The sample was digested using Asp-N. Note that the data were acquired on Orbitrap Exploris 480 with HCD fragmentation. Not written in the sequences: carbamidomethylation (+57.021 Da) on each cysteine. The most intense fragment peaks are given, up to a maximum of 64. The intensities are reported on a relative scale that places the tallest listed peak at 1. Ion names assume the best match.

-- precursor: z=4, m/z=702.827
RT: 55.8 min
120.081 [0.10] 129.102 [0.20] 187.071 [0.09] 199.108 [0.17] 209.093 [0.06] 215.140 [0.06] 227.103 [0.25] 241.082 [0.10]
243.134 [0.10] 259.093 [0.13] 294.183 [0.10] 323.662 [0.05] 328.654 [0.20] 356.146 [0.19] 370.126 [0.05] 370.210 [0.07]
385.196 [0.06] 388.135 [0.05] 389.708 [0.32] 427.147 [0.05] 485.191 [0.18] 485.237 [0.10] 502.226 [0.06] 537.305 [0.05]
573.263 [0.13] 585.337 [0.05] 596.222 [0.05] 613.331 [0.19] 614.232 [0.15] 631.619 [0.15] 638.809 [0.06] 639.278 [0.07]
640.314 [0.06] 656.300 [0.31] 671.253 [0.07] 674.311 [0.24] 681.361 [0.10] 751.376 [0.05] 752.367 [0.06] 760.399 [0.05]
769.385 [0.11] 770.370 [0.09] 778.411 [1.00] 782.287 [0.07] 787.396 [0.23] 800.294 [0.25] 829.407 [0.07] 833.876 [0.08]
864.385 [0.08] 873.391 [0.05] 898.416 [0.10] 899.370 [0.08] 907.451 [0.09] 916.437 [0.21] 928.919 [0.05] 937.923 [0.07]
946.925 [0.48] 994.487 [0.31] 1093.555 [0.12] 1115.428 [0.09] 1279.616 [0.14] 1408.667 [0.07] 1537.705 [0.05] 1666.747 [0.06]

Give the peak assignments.
294.183: y2 +KF | 537.305: y4 +KD | 681.361: y6 +GS | 778.411: y7 +P | 389.708: y7 2+ | 907.451: y8 +E | 994.487: y9 +S | 1093.555: y10 +V | 1279.616: y12 +GE | 640.314: y12 2+ | 1408.667: y13 +E | 1537.705: y14 +E | 1666.747: y15 +E | 833.876: y15 2+ | 946.925: y17 2+ +PE | 631.619: y17 3+ | 898.416: y25 3+ | 502.226: b5 | 573.263: b6 +A | 674.311: b7 +T | 787.396: b8 +L | 916.437: b9 +E | 760.399: y7-H2O | 937.923: y17-H2O 2+ | 656.300: b7-H2O | 328.654: b7-H2O 2+ | 769.385: b8-H2O | 770.370: b8-NH3 | 385.196: b8-H2O 2+ | 187.071: int EG | 199.108: int EP-CO | 209.093: int EP-H2O | 215.140: int TL | 227.103: int EP | 241.082: int EE-H2O | 243.134: int LE | 259.093: int EE | 356.146: int EPE | 370.126: int EEE-H2O | 370.210: int PGSK | 388.135: int EEE | 485.191: int EPEE | 485.237: int PGSKD | 613.331: int PGSKDK | 614.232: int PEEEE | 671.253: int PEEEEG | 120.081: imm F

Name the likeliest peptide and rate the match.
DSKGNATLEPEEEEGEVSEPGSKDKF
How sure: confident, 99%

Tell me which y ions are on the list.
y2, y4, y6, y7, y8, y9, y10, y12, y13, y14, y15, y17 and y25.

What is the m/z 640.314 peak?
m/z 640.314 corresponds to y12 2+, i.e. the last 12 residues (GEVSEPGSKDKF), charge 2+.

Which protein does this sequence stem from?
Zinc finger CCHC domain-containing protein 8 homolog (LOC113491755, A0A7E5V8V2), residues 356 to 381.

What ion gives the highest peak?
m/z 778.411 is due to y7, that is, the last 7 residues (PGSKDKF), charge 1+.